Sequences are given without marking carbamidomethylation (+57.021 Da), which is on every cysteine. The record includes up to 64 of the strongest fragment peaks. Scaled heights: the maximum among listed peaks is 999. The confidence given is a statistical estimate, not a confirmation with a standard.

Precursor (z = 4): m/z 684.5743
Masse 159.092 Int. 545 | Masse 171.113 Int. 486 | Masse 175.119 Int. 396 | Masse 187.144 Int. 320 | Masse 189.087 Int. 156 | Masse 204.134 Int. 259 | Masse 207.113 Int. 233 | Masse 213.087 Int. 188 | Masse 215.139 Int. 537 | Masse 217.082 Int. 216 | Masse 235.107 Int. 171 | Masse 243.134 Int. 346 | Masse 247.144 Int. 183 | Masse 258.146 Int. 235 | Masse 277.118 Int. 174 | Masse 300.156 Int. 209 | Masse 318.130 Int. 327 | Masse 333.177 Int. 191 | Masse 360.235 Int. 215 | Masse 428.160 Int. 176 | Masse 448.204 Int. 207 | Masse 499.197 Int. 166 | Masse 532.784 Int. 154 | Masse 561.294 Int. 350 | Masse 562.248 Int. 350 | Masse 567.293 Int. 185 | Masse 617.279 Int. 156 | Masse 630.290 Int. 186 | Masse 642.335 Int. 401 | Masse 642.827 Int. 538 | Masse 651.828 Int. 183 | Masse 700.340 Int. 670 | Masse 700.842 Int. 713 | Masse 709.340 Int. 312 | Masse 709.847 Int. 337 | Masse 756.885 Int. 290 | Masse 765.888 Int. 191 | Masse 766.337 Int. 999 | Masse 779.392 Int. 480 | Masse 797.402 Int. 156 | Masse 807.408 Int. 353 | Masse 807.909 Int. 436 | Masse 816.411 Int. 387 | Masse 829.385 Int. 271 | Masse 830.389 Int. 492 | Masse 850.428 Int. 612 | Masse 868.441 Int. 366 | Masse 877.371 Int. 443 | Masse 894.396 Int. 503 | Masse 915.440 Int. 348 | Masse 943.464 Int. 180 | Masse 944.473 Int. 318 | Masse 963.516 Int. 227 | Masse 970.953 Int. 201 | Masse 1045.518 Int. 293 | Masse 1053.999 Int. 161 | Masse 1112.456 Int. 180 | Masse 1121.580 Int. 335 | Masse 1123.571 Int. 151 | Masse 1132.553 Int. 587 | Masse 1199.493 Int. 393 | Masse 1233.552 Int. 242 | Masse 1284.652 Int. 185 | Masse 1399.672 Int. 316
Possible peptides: not identified

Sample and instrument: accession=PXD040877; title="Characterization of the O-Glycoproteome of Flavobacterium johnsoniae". Sample species: Flavobacterium johnsoniae UW101. Experimental condition: strain: UW101; extract: SDS-PAGE gel bands, trypsin digest. Enzymatic digestion was performed using trypsin. The data come from Orbitrap Fusion Lumos.